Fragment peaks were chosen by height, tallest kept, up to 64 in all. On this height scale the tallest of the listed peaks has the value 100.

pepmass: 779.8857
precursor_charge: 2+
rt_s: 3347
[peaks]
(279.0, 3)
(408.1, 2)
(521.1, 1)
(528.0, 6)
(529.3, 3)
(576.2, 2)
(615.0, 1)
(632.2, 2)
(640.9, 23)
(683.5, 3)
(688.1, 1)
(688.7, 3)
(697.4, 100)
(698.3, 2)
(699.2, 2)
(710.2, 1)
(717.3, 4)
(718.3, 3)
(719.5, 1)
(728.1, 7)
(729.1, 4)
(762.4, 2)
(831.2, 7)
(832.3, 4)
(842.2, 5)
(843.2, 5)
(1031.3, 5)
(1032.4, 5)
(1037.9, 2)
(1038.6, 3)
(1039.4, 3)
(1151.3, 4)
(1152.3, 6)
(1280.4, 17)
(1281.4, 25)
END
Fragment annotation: 279.0 y2, 408.1 y3, 521.1 y4, 528.0 b5, 710.2 b7-H2O, 717.3 y6, 728.1 b7, 729.1 b7 isotope, 831.2 y7, 832.3 y7 isotope, 842.2 b8, 1031.3 y9, 1151.3 b11, 1280.4 b12
Match: DPEGETVNPVLELF (confidence 90%)
Modifications: none
Elemental formula: C70H107N15O25
Mass error: +0.4 ppm
Bonds covered: 6 of 13
Termini: one end was not made by the enzyme

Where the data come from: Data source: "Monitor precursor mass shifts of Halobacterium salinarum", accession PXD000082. The study covers Halobacterium salinarum and Homo sapiens. Sample details: strain: NRC-1; material: gas vesicle-depleted cell lysate; medium: complex Halobacterium medium with trace metals (CM+). Protein digestion was performed with trypsin. Acquisition: CID on LTQ Orbitrap. Fragment masses are of low resolution, good to about 0.5 m/z.